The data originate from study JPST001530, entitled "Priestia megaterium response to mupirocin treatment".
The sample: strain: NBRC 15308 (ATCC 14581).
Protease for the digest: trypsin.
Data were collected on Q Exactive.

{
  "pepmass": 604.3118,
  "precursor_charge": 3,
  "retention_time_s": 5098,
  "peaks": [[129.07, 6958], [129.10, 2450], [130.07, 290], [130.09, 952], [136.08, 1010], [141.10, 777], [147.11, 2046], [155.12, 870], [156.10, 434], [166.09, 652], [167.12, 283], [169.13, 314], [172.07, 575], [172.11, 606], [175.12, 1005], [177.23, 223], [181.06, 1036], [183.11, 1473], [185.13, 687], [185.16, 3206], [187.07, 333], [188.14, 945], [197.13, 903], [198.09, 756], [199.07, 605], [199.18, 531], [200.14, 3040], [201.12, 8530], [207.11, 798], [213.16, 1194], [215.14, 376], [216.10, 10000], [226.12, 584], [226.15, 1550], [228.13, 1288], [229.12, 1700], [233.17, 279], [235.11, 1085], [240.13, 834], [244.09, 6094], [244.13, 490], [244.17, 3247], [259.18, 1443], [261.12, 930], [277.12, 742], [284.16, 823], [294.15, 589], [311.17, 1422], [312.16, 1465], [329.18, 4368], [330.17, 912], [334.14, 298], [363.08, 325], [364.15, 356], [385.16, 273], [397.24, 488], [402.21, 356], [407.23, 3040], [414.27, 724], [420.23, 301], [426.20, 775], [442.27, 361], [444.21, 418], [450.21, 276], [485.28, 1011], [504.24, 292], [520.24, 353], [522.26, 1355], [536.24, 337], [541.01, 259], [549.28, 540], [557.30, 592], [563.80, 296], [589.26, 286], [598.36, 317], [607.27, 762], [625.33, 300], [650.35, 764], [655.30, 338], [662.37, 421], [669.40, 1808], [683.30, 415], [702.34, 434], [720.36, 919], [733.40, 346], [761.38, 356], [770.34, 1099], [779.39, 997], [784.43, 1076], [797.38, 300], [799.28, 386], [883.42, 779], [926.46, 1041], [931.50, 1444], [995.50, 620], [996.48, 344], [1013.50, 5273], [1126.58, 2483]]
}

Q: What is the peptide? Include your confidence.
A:
1. GADITNILSFEKDYPK (prob. 0.99)

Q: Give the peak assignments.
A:
| m/z | ion |
|---|---|
| 147.11 | y1 +K |
| 244.17 | y2 +P |
| 407.23 | y3 +Y |
| 522.26 | y4 +D |
| 650.35 | y5 +K |
| 779.39 | y6 +E |
| 926.46 | y7 +F |
| 1013.50 | y8 +S |
| 1126.58 | y9 +L |
| 563.80 | y9^2 |
| 784.43 | y13^2 |
| 129.07 | b2 +GA |
| 244.09 | b3 +D |
| 129.10 | y1-H2O |
| 130.09 | y1-NH3 |
| 226.15 | y2-H2O |
| 504.24 | y4-H2O |
| 761.38 | y6-H2O |
| 216.10 | a3 |
| 183.11 | internal-LS-H2O |
| 187.07 | internal-AD |
| 197.13 | internal-IT-H2O |
| 200.14 | internal-NI-CO |
| 201.12 | internal-LS |
| 207.11 | internal-SF-CO |
| 215.14 | internal-IT |
| 228.13 | internal-NI |
| 229.12 | internal-DI |
| 235.11 | internal-SF |
| 244.13 | internal-KD |
| 261.12 | internal-YP |
| 277.12 | internal-FE |
| 311.17 | internal-ITN-H2O |
| 329.18 | internal-ITN |
| 442.27 | internal-ITNI |
| 444.21 | internal-DITN |
| 520.24 | internal-FEKD |
| 536.24 | internal-EKDY |
| 136.08 | Y immonium |
Apparently also in the isolation window: VLFDAIVM(ox)QR [z=2] - y1 175.12, b2 213.16, y3 450.21, y4 549.28, y5 662.37, y6 733.40, y8 995.50